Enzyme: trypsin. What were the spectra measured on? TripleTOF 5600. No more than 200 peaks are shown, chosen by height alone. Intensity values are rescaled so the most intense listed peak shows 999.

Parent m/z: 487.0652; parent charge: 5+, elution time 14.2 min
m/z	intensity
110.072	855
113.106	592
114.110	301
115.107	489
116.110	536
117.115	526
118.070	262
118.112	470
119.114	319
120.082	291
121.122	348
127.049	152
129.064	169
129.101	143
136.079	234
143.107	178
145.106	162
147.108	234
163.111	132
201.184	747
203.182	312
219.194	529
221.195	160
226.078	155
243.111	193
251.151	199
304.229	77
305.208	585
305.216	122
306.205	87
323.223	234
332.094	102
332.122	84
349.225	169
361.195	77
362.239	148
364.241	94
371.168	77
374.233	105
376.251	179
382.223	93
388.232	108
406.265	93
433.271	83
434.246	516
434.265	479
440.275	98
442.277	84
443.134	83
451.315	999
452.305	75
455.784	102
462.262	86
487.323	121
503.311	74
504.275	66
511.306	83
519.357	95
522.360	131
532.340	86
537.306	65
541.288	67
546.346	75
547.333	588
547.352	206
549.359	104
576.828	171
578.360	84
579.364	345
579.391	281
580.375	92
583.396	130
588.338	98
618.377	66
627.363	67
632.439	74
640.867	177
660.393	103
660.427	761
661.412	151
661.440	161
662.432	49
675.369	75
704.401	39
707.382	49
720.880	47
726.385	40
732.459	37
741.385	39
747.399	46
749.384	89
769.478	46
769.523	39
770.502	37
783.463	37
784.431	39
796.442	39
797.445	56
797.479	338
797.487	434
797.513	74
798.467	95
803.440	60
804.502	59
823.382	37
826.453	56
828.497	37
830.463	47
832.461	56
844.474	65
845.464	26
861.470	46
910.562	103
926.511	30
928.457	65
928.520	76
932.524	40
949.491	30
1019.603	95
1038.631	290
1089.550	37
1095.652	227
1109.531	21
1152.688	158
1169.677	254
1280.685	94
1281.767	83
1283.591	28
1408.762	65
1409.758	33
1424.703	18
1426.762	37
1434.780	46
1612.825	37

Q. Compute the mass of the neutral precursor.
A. With 1.00728 as the proton mass, (m/z − 1.00728) × 5 = 2430.290 Da.

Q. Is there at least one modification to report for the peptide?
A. Yes, list an iTRAQ 8-plex tag on the N-terminus, carbamidomethylation on C10 and an iTRAQ 8-plex tag on K17.

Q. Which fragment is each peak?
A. 451.315 (y(1)+ +K[iTRAQ8plex]), 522.360 (y(2)+ +A), 579.364 (y(3)+ +G), 434.246 (b(1)+ +[iTRAQ8plex]-E), 547.333 (b(2)+ +I), 660.427 (b(3)+ +L), 797.479 (b(4)+ +H), 910.562 (b(5)+ +I), 455.784 (b(5)++), 1038.631 (b(6)+ +Q), 1095.652 (b(7)+ +G), 1152.688 (b(8)+ +G), 576.828 (b(8)++), 640.867 (b(9)++ +Q), 720.880 (b(10)++ +C[Carbamidomethyl]), 749.384 (b(11)++ +G), 511.306 (b(6)-NH3++), 406.265 (a(1)+), 632.439 (a(3)+), 371.168 (internal-QGGQ), 110.072 (imm(H)), 113.106 (tag reporter), 114.110 (tag reporter), 115.107 (tag reporter), 116.110 (tag reporter), 117.115 (tag reporter), 118.112 (tag reporter), 119.114 (tag reporter), 121.122 (tag reporter)

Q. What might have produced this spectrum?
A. [iTRAQ8plex]-EILHIQGGQC[Carbamidomethyl]GNQIGAK[iTRAQ8plex]
Est. probability: 0.99

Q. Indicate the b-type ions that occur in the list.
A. b1, b2, b3, b4, b5, b6, b7, b8, b9, b10 and b11.